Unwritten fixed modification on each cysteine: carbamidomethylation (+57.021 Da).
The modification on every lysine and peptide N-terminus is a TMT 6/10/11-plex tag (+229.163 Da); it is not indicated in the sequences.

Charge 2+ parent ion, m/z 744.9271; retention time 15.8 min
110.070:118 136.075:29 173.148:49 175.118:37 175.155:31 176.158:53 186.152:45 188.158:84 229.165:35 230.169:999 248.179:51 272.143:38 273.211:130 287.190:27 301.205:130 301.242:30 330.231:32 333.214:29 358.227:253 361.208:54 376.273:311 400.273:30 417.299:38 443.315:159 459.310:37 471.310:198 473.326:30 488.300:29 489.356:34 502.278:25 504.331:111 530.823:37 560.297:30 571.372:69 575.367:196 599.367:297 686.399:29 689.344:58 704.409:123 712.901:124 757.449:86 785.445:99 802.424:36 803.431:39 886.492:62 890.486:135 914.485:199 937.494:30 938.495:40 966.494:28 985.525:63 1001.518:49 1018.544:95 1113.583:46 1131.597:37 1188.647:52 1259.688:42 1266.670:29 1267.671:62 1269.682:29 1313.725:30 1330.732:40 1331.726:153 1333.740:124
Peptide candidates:
  AGIQWEAQK, confident
Share of listed intensity explained: 67% | Backbone bonds with an ion: 8 of 8 | Observed mass: 1487.840 Da | Residues whose order the peaks leave open: none
Fragment matches:
230.169 whole tag
376.273 y1
599.367 b4
358.227 b2
914.485 b6
471.310 b3
575.367 y3
443.315 a3
890.486 y5
301.205 b1
273.211 a1
704.409 y4
504.331 y2
785.445 b5
1018.544 y6
757.449 a5
571.372 a4
985.525 b7
886.492 a6
1188.647 y8
1001.518 y6-NH3
1113.583 b8
330.231 a2
686.399 y4-H2O

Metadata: The proteins had been digested by trypsin. The data were collected using HCD fragmentation.